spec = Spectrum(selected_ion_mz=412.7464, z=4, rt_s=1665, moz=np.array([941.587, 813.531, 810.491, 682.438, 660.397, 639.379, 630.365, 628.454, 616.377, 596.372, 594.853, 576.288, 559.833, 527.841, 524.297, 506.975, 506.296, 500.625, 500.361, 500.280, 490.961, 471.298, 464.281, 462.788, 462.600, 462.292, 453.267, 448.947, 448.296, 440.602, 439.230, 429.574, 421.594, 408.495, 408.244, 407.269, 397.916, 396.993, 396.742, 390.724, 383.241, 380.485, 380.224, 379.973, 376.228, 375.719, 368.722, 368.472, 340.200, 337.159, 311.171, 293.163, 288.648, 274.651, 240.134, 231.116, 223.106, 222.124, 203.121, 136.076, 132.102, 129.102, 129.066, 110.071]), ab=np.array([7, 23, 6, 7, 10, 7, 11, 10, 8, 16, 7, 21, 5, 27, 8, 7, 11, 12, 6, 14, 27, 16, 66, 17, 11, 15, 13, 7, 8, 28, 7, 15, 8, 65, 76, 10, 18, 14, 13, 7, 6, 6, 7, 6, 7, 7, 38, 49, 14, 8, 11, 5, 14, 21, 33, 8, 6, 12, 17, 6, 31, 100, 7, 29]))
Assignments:
- 132.102: y1
- 500.361: y4
- 628.454: y5
- 813.531: y8
- 407.269: y8++
- 941.587: y9
- 471.298: y9++
- 527.841: y10++
- 596.372: y11++
- 397.916: y11+++
- 421.594: y12+++
- 660.397: y13++
- 440.602: y13+++
- 464.281: y14+++
- 506.975: y15+++
- 380.485: y15++++
- 506.296: b15+++
- 462.788: y9-NH3++
- 240.134: b2-H2O
- 311.171: b3-H2O
- 439.230: b5-H2O
- 576.288: b6-H2O
- 288.648: b6-H2O++
- 408.244: p-H2O++++
- 408.495: p-NH3++++
- 129.066: internal AG
- 110.071: imm(H)
Rank 1: EKAGAHLQGGAKRVII - confident
Modified residues: none; Elemental formula: C72H126N24O20; Calculated mass: 1646.9580 Da; Share of listed intensity explained: 52%; Bond coverage: 11 of 15; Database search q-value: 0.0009; From protein: Glyceraldehyde-3-phosphate dehydrogenase (GAPDH, P04406); Location: 106-121; Neutral mass: 1646.956 Da; Order not fixed by the main ion series: G9-A11, R13-I15

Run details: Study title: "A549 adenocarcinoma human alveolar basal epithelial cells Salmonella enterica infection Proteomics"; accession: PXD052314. Species in the dataset: Escherichia coli and Homo sapiens. Sample details: strain: A549; material: cells. The spectra come from peptides that were not subjected to protease digestion. Instrument used: Orbitrap Exploris 480. Fragmentation used: HCD.